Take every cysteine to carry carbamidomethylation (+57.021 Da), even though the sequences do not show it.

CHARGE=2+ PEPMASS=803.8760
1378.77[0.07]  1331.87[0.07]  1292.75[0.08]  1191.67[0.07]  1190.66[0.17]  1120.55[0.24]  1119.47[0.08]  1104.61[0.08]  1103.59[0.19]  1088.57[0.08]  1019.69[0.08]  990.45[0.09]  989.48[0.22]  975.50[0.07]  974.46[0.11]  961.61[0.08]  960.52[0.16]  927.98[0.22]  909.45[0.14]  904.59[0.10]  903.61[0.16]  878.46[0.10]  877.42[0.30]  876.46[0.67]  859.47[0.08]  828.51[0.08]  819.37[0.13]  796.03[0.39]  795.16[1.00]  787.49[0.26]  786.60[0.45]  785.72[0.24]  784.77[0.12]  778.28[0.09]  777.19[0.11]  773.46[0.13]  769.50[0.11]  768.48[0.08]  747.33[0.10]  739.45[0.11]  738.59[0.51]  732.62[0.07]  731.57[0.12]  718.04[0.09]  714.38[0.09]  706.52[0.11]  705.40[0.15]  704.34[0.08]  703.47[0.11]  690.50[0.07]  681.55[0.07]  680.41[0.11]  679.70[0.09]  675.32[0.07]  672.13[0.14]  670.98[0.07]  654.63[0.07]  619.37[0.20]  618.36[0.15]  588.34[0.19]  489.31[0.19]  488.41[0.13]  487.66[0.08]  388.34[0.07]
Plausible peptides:
1. MPSTSNLGNSESLNR (99%)
Formula: C63H107N21O26S | Mass error: -2.6 ppm | Backbone bonds with an ion: 8 of 14
Peak assignments: 489.31 y4+ | 618.36 y5+ or b6+ | 705.40 y6+ | 714.38 b7-NH3+ | 738.59 y14++ | 795.16 precursor-H2O++ | 819.37 y7+ | 859.47 y8-NH3+ | 876.46 y8+ | 877.42 y8+ iso1 | 989.48 b10+ or y9+ | 1103.59 y10+ | 1104.61 y10+ iso1 | 1190.66 y11+ | 1191.67 y11+ iso1 | 1378.77 y13+

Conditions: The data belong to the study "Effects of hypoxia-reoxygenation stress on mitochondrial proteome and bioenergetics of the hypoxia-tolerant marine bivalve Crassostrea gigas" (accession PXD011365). The biological material was derived from Magallana gigas. Recorded for this sample: material: gill mitochondria; extract: phosphoprotein-enriched mitochondrial proteins. The peptides result from digestion with trypsin. The fragment scans are low resolution (about ±0.5 m/z).